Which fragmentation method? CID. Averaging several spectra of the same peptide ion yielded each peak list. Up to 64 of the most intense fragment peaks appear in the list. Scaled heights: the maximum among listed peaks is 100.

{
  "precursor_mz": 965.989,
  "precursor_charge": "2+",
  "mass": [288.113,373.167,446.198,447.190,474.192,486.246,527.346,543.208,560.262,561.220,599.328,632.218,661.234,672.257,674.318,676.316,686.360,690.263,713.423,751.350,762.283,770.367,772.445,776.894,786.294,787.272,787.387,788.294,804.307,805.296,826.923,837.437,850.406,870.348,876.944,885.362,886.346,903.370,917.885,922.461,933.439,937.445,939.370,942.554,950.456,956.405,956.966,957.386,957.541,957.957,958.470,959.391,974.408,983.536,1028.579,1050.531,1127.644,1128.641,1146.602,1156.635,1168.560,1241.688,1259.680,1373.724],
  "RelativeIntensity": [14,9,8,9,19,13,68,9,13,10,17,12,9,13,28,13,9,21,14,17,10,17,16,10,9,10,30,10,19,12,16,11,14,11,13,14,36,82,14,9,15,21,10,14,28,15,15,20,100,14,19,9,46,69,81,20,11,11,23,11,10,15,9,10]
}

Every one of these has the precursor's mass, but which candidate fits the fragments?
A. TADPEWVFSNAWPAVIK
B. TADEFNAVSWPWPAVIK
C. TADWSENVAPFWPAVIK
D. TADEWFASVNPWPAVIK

C fits best. In terms of matched b and y ions, the counts are 3 for A, 3 for B, 13 for C and 3 for D.

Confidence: almost certain, 99%
Peak assignments:
mz,ion
527.346,y5
713.423,y6 +W
957.541,y8 +PF
1028.579,y9 +A
1127.644,y10 +V
1241.688,y11 +N
288.113,b3 +TAD
474.192,b4 +W
561.220,b5 +S
690.263,b6 +E
804.307,b7 +N
903.370,b8 +V
974.408,b9 +A
543.208,b5-H2O
672.257,b6-H2O
786.294,b7-H2O
787.272,b7-NH3
885.362,b8-H2O
886.346,b8-NH3
956.405,b9-H2O
957.386,b9-NH3
446.198,a4
956.966,p-H2O 2+
1128.641,y10 13C